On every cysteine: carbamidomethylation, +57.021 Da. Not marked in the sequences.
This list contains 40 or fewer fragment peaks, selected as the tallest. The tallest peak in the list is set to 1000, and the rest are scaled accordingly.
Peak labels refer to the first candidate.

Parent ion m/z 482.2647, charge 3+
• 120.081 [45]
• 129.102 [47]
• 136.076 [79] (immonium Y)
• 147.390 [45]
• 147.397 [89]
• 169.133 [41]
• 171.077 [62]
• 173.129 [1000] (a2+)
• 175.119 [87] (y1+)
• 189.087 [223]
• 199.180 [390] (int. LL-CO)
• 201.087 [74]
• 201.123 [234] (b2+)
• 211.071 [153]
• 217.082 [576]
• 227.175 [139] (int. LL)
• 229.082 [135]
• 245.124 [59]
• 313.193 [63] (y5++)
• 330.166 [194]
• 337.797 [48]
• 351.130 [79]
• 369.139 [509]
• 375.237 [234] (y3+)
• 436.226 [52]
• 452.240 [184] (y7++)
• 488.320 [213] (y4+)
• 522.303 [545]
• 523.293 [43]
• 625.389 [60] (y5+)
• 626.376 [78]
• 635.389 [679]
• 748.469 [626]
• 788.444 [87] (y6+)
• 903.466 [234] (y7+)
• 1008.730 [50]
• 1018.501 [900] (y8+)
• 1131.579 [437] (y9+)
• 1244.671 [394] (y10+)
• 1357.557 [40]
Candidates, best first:
- TVLLDDYHLVTR - high
PTMs: none
Error: +0.1 ppm
Share of listed intensity explained: 51%
Cleavages seen: 9 of 11
Precursor neutral mass: 1443.772 Da

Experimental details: Species in the dataset: Spodoptera frugiperda and Trichoplusia ni. Proteolytic enzyme: trypsin. Multiply charged fragments may be listed at their singly charged m/z, since the data were charge-deconvoluted.